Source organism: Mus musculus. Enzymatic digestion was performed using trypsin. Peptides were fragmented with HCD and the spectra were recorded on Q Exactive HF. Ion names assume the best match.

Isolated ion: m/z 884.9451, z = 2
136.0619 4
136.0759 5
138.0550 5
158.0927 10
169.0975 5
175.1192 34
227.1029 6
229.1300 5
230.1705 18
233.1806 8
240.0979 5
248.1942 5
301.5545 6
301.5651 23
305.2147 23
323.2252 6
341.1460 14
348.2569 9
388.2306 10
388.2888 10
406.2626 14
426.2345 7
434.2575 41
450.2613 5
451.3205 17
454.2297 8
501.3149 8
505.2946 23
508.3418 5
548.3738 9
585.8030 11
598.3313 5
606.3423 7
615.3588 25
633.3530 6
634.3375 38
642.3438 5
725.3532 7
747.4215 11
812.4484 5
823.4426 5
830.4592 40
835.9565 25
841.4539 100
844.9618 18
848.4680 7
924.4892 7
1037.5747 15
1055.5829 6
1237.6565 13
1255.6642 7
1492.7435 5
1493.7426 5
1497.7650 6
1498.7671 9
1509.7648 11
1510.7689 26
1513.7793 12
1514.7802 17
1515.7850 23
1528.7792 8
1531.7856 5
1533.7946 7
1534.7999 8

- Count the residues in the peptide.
  The peptide has 13 residues.

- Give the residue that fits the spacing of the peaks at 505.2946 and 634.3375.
  The spacing of 129.0429 matches glutamate (E), whose residue mass is 129.0426.

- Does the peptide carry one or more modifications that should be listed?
  Yes, it bears a TMTpro tag on the N-terminus and phosphorylation on T5.

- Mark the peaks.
  158.0927 y1-NH3
175.1192 y1
227.1029 int PE
229.1300 y2-NH3
305.2147 whole tag
341.1460 int PEN
388.2306 y4
406.2626 a1
434.2575 b1
454.2297 int PENI
501.3149 y5
505.2946 b2
598.3313 y6-NH3
606.3423 a3
615.3588 y6
634.3375 b3
747.4215 b4
823.4426 y8-H2O
830.4592 b5-H3PO4
835.9565 prec-H3PO4^2
841.4539 y8
924.4892 y9-H3PO4
1037.5747 y10-H3PO4
1237.6565 y12-H3PO4

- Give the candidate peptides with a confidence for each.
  {"[TMTpro]-EAELT[Phospho]PENIAAAR": "99%"}

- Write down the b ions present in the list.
  b1, b2, b3 and b4.

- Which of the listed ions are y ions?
  y1, y4, y5, y6 and y8.

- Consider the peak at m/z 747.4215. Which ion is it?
  The ion b4 accounts for m/z 747.4215: the first 4 residues (EAEL), charge 1+.

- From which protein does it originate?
  Microtubule-associated protein 1A (Map1a, Q9QYR6), residues 629 to 641.